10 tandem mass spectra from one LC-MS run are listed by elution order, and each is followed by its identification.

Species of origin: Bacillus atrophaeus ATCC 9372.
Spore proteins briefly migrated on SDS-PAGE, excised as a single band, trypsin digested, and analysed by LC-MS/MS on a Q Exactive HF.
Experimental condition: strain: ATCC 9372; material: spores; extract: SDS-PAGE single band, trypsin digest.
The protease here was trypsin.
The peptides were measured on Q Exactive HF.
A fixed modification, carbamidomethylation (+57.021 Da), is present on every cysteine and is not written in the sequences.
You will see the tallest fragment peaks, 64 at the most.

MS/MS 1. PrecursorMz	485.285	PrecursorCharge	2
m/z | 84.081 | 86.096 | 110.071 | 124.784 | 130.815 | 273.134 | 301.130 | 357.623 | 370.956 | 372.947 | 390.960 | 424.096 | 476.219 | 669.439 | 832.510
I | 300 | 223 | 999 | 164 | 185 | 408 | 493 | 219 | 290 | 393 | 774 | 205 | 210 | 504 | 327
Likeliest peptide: HYIGVRPK
Probability: 90%
Close rivals: none
Theoretical neutral mass: 968.5556 Da; Observed mass: 968.555 Da; Residues the ladder does not order: I3-K8
Interpreted peaks: 84.081 (immonium K-NH3), 86.096 (immonium L/I), 110.071 (immonium H), 273.134 (a2), 301.130 (b2), 669.439 (y6), 832.510 (y7)

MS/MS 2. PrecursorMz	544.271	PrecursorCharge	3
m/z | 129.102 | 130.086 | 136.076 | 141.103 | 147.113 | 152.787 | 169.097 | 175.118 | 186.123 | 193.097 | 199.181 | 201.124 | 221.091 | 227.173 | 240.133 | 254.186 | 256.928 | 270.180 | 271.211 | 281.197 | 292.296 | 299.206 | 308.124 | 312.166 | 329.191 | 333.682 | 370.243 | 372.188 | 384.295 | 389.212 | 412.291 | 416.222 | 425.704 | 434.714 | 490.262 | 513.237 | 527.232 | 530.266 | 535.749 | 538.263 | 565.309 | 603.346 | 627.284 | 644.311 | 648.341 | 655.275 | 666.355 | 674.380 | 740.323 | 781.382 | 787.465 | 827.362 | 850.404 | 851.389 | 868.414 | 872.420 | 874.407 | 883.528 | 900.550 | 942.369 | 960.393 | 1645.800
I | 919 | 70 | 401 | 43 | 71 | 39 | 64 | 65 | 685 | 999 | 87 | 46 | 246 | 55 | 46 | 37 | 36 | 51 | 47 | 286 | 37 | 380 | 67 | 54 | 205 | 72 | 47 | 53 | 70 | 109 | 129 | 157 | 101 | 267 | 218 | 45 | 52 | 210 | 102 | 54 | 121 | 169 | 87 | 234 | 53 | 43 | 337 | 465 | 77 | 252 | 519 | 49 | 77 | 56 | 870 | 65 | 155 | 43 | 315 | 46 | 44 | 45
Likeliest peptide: VKNSQMADLNNSPGR
Probability: 90%
Close rivals: none
Theoretical neutral mass: 1629.7893 Da; Observed mass: 1629.791 Da; Residues the ladder does not order: V1-A7, P13-G14
Interpreted peaks: 175.118 (y1), 312.166 (y3-NH3), 329.191 (y3), 416.222 (y4), 513.237 (y5-NH3), 530.266 (y5), 538.263 (precursor-H2O³⁺), 627.284 (y6-NH3), 644.311 (y6), 872.420 (y8), 874.407 (b8)
Apparently also in the isolation window: GKIIAITNQK, 2+, precursor 543.34. Ions: 147.113 (y1), 186.123 (b2), 299.206 (b3), 389.212 (y3), 412.291 (b4), 490.262 (y4), 603.346 (y5), 674.380 (y6), 787.465 (y7), 900.550 (y8)

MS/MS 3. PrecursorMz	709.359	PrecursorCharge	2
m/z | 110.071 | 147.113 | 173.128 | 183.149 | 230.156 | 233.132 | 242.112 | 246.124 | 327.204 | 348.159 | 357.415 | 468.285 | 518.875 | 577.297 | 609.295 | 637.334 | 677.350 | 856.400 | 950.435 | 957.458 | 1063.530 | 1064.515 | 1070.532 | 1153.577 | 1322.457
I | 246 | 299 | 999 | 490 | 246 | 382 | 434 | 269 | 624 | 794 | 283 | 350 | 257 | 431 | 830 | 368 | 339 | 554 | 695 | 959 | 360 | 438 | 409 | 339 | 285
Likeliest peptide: SGPILYDKEMHK
Probability: 90%
Close rivals: none
Theoretical neutral mass: 1416.7071 Da; Observed mass: 1416.703 Da; Residues the ladder does not order: S1-G2, Y6-H11
Interpreted peaks: 110.071 (immonium H), 147.113 (y1), 242.112 (b3), 468.285 (b5), 637.334 (y10²⁺), 950.435 (y7), 1063.530 (y8)

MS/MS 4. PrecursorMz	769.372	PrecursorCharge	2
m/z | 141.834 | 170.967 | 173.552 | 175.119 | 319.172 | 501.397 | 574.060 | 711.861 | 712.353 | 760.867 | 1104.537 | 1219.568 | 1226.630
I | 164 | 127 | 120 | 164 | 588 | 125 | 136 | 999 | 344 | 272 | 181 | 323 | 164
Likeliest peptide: DGQNVTAYRVDGSR
Probability: 90%
Close rivals: none
Theoretical neutral mass: 1536.7281 Da; Observed mass: 1536.729 Da; Residues the ladder does not order: G2-V10, G12-S13
Interpreted peaks: 175.119 (y1), 319.172 (y3), 711.861 (y13²⁺), 760.867 (precursor-NH3²⁺), 1104.537 (b10), 1219.568 (b11)

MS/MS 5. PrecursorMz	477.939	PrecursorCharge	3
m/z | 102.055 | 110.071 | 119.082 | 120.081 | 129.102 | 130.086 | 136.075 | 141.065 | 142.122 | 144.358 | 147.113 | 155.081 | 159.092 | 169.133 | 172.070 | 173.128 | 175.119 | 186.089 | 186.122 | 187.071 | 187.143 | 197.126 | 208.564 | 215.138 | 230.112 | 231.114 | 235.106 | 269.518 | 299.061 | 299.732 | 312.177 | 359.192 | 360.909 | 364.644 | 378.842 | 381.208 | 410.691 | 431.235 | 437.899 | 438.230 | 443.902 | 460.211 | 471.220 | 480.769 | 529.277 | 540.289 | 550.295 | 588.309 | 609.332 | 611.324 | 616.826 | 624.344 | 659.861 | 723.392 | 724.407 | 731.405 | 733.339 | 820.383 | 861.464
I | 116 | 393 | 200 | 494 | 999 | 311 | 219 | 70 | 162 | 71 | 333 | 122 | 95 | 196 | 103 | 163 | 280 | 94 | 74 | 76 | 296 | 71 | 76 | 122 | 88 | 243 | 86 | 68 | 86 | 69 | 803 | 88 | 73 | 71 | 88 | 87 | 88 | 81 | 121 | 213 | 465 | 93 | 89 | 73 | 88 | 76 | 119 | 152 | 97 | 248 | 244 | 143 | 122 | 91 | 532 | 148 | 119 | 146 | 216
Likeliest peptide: ITGTVVHIAIDHR
Probability: 99%
Close rivals: none
Theoretical neutral mass: 1430.7994 Da; Observed mass: 1430.795 Da; Residues the ladder does not order: G3-V5, I10-D11
Interpreted peaks: 110.071 (immonium H), 175.119 (y1), 187.143 (a2), 197.126 (b2-H2O), 215.138 (b2), 312.177 (y2), 359.192 (TGTV internal), 431.235 (y7²⁺), 480.769 (y8²⁺), 540.289 (y4), 609.332 (y11²⁺), 611.324 (y5), 659.861 (y12²⁺), 724.407 (y6), 861.464 (y7)

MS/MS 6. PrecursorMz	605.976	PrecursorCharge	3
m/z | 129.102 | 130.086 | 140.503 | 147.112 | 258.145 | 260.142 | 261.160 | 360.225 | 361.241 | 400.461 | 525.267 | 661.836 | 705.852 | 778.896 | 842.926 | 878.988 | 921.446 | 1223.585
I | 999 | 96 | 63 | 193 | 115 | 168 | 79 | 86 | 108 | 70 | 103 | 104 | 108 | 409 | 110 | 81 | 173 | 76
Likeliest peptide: MKFSVSSKGDSVSDTLK
Probability: 90%
Close rivals: none
Theoretical neutral mass: 1814.9084 Da; Observed mass: 1814.906 Da; Residues the ladder does not order: F3-S4, G9-D14, T15-L16
Interpreted peaks: 129.102 (y1-H2O), 130.086 (y1-NH3), 147.112 (y1), 260.142 (b2), 361.241 (y3), 525.267 (y10²⁺), 661.836 (y13²⁺), 778.896 (y15²⁺), 842.926 (y16²⁺), 921.446 (y9), 1223.585 (y12)

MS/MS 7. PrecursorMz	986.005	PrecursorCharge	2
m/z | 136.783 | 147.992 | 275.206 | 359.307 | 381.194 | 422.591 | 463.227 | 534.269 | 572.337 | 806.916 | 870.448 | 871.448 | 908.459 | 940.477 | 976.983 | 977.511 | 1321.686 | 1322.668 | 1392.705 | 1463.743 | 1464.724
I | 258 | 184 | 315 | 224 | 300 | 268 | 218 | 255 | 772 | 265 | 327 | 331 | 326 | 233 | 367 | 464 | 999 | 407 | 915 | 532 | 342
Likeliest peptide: VGFGFAAGGSEFGSKPAEKK
Probability: 90%
Close rivals: none
Theoretical neutral mass: 1969.9898 Da; Observed mass: 1969.995 Da; Residues the ladder does not order: V1-F5, A7-K15, P16-E18
Interpreted peaks: 275.206 (y2), 572.337 (y5), 1392.705 (y14), 1463.743 (y15)

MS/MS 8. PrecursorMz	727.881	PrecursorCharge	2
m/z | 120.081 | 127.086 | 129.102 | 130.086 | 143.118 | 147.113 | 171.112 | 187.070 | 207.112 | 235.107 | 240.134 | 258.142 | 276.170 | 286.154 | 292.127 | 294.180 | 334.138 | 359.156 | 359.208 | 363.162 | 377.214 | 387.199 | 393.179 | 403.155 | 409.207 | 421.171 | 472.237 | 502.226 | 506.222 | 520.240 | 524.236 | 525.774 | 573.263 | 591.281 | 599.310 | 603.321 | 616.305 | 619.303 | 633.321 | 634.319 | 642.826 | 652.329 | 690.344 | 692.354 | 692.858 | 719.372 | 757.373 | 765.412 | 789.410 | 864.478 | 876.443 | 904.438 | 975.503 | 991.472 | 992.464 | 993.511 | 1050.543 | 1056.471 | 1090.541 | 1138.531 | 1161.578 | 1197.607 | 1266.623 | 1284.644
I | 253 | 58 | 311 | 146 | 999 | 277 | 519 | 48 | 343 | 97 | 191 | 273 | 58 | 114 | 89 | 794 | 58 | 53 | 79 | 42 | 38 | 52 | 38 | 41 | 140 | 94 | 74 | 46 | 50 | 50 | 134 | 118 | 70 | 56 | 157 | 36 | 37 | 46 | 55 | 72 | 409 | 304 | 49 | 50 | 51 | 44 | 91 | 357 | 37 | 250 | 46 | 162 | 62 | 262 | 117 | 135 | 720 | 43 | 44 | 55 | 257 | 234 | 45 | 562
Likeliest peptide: AVSFGEVLKDDFK
Probability: 99%
Close rivals: none
Theoretical neutral mass: 1453.7453 Da; Observed mass: 1453.747 Da; Residues the ladder does not order: G5-E6
Interpreted peaks: 120.081 (immonium F), 129.102 (y1-H2O), 130.086 (y1-NH3), 143.118 (a2), 147.113 (y1), 171.112 (b2), 187.070 (GE internal), 207.112 (SF-CO internal), 235.107 (SF internal), 240.134 (b3-H2O), 258.142 (b3), 276.170 (y2-H2O), 292.127 (SFG internal), 294.180 (y2), 334.138 (FGE internal), 359.156 (KDD internal), 387.199 (b4-H2O), 409.207 (y3), 421.171 (SFGE internal), 472.237 (LKDD internal), 506.222 (y4-H2O), 524.236 (y4), 525.774 (y9²⁺), 573.263 (b6-H2O), 591.281 (b6), 599.310 (y10²⁺), 634.319 (y5-H2O), 642.826 (y11²⁺), 652.329 (y5), 690.344 (b7), 692.354 (y12²⁺), 692.858 (y12²⁺ iso1), 719.372 (precursor-NH3²⁺), 765.412 (y6), 864.478 (y7), 975.503 (y8-H2O), 1050.543 (y9), 1161.578 (b11), 1197.607 (y10), 1266.623 (y11-H2O), 1284.644 (y11)

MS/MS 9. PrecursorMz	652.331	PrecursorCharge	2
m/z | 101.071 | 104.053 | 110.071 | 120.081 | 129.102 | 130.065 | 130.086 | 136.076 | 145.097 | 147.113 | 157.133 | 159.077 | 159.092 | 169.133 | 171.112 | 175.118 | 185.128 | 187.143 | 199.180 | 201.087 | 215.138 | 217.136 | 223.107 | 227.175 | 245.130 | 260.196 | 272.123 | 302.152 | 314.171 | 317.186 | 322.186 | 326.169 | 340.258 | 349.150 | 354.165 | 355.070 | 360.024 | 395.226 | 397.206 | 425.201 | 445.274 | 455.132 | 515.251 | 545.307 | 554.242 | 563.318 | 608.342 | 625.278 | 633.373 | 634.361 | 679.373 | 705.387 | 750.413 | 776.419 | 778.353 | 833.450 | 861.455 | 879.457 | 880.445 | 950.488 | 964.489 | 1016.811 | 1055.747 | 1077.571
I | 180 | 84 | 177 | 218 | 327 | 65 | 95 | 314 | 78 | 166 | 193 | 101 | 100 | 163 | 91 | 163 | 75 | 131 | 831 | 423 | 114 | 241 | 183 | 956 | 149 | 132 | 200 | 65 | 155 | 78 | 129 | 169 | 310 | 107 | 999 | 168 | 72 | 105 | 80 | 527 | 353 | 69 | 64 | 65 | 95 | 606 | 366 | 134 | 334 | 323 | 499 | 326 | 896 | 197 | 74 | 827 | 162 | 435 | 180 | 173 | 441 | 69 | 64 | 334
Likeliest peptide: [-17.0265]-QELAEAAYGQLK
Probability: 99%
Close rivals: none
Theoretical neutral mass: 1302.6456 Da; Observed mass: 1302.647 Da; Residues the ladder does not order: Q1-L3, G9-Q10
Interpreted peaks: 101.071 (immonium Q), 129.102 (y1-H2O), 130.086 (y1-NH3), 136.076 (immonium Y), 147.113 (y1), 260.196 (y2), 272.123 (AEA internal), 314.171 (ELA internal), 326.169 (a3), 349.150 (YGQ internal), 354.165 (b3), 397.206 (a4), 425.201 (b4), 445.274 (y4), 554.242 (b5), 608.342 (y5), 625.278 (b6), 679.373 (y6), 750.413 (y7), 861.455 (y8-H2O), 879.457 (y8), 950.488 (y9)
Apparently also in the isolation window: LILMGAAAPAFTK, 2+, precursor 652.38. Ions: 227.175 (b2), 340.258 (b3), 395.226 (y3), 563.318 (y5), 705.387 (y7), 833.450 (y9), 964.489 (y10), 1077.571 (y11)

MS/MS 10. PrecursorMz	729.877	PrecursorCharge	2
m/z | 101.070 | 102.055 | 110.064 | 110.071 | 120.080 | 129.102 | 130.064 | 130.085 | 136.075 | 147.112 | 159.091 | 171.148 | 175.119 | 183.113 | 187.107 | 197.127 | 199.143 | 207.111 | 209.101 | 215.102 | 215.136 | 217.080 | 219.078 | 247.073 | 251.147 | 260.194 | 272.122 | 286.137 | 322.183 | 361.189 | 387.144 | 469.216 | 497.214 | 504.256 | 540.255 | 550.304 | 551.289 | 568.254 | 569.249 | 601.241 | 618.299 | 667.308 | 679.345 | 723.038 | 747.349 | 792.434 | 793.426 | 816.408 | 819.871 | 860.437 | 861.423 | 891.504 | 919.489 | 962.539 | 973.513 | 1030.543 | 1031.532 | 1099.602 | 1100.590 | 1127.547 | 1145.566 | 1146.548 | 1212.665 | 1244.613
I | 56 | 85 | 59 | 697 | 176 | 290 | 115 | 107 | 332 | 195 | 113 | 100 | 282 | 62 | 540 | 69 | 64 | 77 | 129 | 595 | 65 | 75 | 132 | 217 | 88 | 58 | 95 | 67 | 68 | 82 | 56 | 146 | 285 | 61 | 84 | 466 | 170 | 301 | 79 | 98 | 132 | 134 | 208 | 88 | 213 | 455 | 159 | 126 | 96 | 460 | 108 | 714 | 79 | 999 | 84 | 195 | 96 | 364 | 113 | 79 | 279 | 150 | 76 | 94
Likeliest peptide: DMLHAVLQTQFR
Probability: 99%
Close rivals: none
Theoretical neutral mass: 1457.7449 Da; Observed mass: 1457.739 Da; Residues the ladder does not order: D1-M2, T9-Q10
Interpreted peaks: 101.070 (immonium Q), 110.071 (immonium H), 120.080 (immonium F), 175.119 (y1), 209.101 (HA internal), 219.078 (a2), 247.073 (b2), 251.147 (LH internal), 322.183 (y2), 497.214 (b4), 540.255 (a5), 550.304 (y9²⁺), 551.289 (y4), 568.254 (b5), 679.345 (y5), 792.434 (y6), 891.504 (y7), 962.539 (y8), 1099.602 (y9), 1212.665 (y10)